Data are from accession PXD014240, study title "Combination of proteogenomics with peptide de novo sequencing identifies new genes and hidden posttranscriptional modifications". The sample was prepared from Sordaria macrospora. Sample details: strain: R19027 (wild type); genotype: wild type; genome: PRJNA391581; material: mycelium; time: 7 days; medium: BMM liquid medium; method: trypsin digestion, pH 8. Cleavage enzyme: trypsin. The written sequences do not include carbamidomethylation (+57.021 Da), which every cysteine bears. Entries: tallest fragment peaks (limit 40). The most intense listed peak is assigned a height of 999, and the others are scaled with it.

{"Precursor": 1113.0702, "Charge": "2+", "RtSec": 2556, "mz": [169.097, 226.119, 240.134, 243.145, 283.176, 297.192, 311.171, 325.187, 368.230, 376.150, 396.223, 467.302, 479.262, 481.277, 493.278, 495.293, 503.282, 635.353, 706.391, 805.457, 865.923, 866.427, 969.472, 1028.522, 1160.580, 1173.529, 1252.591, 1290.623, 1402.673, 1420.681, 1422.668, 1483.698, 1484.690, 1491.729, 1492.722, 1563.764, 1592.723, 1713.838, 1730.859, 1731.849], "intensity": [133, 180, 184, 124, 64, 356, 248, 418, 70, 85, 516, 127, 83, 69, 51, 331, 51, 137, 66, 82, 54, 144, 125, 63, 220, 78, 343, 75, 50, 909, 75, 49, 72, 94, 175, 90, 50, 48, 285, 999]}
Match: AVPAGVPAAAPAPADTTTTTTDTK (prob. 0.90)
Mass error: +1.6 ppm; Explained intensity: 55%; Bonds covered: 6 of 23; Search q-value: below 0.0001; Observed mass: 2224.126 Da; Order not fixed by the main ion series: A1-G5, P7-A9, P11-A12, P13-D15, T16-K24
Fragment annotation:
int PAG 226.12
int PAA 240.13
int PAAA 311.17
int VPAG 325.19
a5 368.23
b5 396.22
int PAAAPA 479.26
int PAGVPA 493.28
b6 495.29
b10 805.46
y18²⁺ 865.92
y9 969.47
y12 1252.59
y14-H2O 1402.67
y14 1420.68
y15 1491.73
y18-NH3 1713.84
y18 1730.86